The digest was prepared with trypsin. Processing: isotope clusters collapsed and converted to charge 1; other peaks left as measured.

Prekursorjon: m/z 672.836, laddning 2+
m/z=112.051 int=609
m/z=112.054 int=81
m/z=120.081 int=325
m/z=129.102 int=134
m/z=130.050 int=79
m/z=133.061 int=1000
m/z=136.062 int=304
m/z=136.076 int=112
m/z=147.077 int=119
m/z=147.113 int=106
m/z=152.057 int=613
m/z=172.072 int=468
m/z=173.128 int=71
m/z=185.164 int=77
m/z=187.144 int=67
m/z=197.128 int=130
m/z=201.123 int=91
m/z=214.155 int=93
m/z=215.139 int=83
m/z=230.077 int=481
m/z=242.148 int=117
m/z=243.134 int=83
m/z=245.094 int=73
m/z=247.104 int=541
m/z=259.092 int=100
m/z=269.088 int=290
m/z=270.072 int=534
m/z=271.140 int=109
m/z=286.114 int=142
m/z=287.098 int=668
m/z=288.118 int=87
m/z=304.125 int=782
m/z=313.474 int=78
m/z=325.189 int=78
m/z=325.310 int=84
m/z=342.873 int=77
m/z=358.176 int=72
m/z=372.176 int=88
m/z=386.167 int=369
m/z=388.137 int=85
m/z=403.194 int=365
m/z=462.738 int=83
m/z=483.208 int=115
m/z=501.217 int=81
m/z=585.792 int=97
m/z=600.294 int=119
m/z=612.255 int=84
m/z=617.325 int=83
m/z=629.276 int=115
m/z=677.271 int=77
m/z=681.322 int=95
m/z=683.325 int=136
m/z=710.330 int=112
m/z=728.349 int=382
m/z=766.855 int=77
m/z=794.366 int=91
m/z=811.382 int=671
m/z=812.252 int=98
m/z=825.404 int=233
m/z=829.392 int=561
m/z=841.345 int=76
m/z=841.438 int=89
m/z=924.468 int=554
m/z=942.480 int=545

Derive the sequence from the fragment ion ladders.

The precursor is at m/z 672.836, its charge is 2+, and its neutral mass is 1343.657 Da.

y series from the C-terminal end, starting value H2O + H+ (19.018):
y1 133.061: +114.043 = N
y2 247.104: +114.043 = N
y3 304.125: +57.021 = G
y4 403.194: +99.069 = V
y6 617.325: +214.131 = a gap consistent with L/I + T
Difference between MH+ and the last y ion: 727.34 = a stretch of undetermined residues

b series, reading in from the N-terminus, initial value a proton (1.007):
b2 242.148: +241.141 = a gap consistent with L/I + Q
b? 629.276: +387.128 = a stretch of undetermined residues
b? 728.349: +99.073 = V
b? 829.392: +101.043 = T
b? 942.480: +113.088 = L/I

Combined: <241.141><387.128>VTLVGNN. These steps give only the mass of each gap. L stands for leucine or isoleucine, which have the same mass.

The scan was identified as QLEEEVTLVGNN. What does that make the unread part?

241.141 = QL (calculated 241.143)
387.128 = EEE (calculated 387.128)
Total: 1343.657 Da calculated, 1343.657 Da from the precursor.

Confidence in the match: 99%
Labelled peaks:
ion	m/z
y1	133.061
internal GN	172.072
internal VT-28	173.128
internal TL-28	187.144
internal TL-18	197.128
internal VT	201.123
a2	214.155
internal TL	215.139
y2-17	230.077
b2	242.148
internal LE	243.134
y2	247.104
internal EE	259.092
internal VGN	271.140
y3-18	286.114
y3-17	287.098
y3	304.125
internal LEE	372.176
y4-17	386.167
internal EEE	388.137
y4	403.194
b4-17	483.208
internal LEEE	501.217
y6-17	600.294
b5-17	612.255
y6	617.325
b5	629.276
b6-18	710.330
b6	728.349
b7-18	811.382
b7	829.392
b8-18	924.468
b8	942.480